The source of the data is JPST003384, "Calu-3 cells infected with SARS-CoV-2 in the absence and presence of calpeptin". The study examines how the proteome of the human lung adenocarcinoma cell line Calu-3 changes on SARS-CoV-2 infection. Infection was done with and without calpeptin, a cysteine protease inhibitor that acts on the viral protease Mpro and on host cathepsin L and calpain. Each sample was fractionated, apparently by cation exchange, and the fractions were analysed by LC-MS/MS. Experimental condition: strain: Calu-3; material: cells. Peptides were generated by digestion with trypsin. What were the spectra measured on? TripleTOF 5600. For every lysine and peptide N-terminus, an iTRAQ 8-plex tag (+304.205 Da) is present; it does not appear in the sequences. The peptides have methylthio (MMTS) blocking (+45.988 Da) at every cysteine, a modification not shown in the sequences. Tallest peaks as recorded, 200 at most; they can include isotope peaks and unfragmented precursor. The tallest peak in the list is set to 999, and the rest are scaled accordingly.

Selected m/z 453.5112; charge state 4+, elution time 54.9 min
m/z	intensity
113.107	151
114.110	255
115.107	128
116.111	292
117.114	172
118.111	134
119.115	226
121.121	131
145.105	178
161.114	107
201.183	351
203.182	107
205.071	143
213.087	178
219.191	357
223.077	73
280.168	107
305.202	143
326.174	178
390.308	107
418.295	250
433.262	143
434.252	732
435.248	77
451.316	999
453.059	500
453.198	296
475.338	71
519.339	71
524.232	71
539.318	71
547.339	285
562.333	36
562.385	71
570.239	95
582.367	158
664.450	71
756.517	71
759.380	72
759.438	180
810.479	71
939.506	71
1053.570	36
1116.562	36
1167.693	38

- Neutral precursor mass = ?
  The m/z less the proton mass (1.00728), all multiplied by 4, is 1810.016 Da.

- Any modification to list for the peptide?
  None to report.

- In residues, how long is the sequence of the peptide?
  10 residues in total.

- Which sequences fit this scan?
  ELPDLEDLMK
Reliability: 90%

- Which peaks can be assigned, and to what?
  reporter: 113.11
reporter: 114.11
reporter: 115.11
reporter: 116.11
reporter: 117.11
reporter: 118.11
reporter: 119.12
reporter: 121.12
internal PD: 213.09
b1: 434.25
y1: 451.32
a2: 519.34
b2: 547.34
internal PDLED: 570.24
y2: 582.37
y4: 810.48
y5: 939.51
b7: 1116.56

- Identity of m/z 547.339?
  m/z 547.339: b2, the first 2 residues (EL), charge 1+.